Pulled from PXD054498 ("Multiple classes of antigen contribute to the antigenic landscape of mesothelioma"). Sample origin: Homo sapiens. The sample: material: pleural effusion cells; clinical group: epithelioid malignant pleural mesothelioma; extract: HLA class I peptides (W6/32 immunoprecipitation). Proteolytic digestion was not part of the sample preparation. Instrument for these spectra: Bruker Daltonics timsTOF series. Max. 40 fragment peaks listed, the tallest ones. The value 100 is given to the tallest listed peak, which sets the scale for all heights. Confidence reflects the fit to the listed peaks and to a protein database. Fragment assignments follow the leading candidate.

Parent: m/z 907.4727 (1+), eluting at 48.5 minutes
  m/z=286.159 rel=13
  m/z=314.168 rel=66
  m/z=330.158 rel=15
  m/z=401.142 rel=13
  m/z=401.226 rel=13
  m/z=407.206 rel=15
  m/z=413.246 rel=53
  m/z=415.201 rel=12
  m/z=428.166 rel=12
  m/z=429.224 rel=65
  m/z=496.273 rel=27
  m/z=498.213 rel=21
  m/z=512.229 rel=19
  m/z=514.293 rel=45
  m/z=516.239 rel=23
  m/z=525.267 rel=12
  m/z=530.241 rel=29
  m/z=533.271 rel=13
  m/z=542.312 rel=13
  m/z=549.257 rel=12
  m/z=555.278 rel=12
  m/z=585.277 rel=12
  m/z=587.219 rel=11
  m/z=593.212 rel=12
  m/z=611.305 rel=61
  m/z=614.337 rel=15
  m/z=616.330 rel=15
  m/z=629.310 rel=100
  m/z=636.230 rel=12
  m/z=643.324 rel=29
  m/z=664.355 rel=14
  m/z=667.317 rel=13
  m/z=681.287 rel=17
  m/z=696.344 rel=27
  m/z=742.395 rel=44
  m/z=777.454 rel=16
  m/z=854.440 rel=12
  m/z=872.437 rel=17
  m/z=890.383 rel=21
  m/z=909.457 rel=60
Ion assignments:
* 314.168 = b3
* 413.246 = b4
* 514.293 = b5
* 629.310 = b6
* 742.395 = b7
* 496.273 = b5-H2O
* 611.305 = b6-H2O
Candidates, best first: {"AEIVTDIF": "99%"}
Calculated monoisotopic mass: 906.4698 Da | Error: -4.9 ppm | Cleavages seen: 5 of 7 | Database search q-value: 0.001 | Order taken from the database: A1-I3